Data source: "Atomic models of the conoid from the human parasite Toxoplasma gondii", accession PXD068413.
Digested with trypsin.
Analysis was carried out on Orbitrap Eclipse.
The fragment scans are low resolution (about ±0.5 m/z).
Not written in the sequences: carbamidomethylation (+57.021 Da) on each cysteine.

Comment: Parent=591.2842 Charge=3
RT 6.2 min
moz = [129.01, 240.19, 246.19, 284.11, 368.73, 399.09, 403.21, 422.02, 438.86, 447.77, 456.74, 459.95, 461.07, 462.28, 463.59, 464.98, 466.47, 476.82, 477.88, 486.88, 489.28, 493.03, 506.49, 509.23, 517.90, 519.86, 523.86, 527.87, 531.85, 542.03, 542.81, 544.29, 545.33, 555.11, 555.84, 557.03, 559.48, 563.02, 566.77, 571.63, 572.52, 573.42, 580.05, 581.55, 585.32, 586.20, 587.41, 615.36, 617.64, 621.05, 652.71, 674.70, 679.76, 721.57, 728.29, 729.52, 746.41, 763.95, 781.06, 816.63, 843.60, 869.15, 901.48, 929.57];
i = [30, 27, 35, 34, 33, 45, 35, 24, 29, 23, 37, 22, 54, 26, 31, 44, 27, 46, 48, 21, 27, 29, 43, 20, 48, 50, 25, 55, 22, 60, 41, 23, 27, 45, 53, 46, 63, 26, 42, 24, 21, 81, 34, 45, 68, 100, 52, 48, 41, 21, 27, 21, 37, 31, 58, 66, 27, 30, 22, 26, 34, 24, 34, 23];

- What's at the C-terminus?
  Arginine, symbol R.

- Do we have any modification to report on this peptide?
  Negative.

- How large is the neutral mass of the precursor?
  The expression (m/z − 1.00728) × 3 evaluates to 1770.831 Da.

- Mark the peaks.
  y2 = 246.19; y4 = 489.28; y6 = 746.41; y7 = 843.60; y12^2+ = 679.76; b7 = 728.29; b9 = 929.57; b14^2+ = 763.95; a1 = 129.01; b8^2+ or y7^2+ = 422.02; p-18^3+ = 585.32

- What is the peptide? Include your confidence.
  REGAQEGNSPEKNEAR
Assignment confidence: confident, 99%

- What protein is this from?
  GYF domain-containing protein (TGME49_224610, S8G5L8), residues 409 to 424.

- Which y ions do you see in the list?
  y2, y4, y6, y7 and y12.

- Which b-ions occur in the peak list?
  b7, b9 and b14.